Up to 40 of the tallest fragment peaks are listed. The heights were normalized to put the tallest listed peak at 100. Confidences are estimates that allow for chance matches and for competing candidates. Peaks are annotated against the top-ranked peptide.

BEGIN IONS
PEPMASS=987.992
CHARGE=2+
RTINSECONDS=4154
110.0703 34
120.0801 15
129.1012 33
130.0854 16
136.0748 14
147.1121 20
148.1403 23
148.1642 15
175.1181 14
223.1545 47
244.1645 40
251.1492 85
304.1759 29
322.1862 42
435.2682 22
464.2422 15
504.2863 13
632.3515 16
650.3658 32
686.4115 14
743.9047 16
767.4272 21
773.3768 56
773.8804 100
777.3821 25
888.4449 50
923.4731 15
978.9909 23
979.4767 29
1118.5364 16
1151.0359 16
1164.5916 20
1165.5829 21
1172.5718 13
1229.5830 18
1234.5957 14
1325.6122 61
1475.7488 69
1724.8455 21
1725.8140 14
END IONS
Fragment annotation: 110.0703 is immonium H, 120.0801 is immonium F, 129.1012 is y1-H2O, 130.0854 is y1-NH3, 147.1121 is y1, 223.1545 is a2, 244.1645 is y2, 251.1492 is b2, 304.1759 is b3-H2O, 322.1862 is b3, 435.2682 is b4, 504.2863 is b5-H2O, 632.3515 is b6-H2O, 650.3658 is b6, 979.4767 is parent-NH3^2, 1325.6122 is y11
Best candidate: HLALSQPFSFTQQDMPK (probable)
Mods: none
Matched intensity: 46%
Bonds covered: 6 of 16
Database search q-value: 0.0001
Observed mass: 1973.969 Da

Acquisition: The sample comes from Homo sapiens. The sample: strain: HaCaT; material: keratinocyte cell lysate; medium: DMEM with 10% fetal bovine serum. The proteins underwent trypsin digestion. Mass spectrometer Orbitrap Fusion, fragmentation HCD.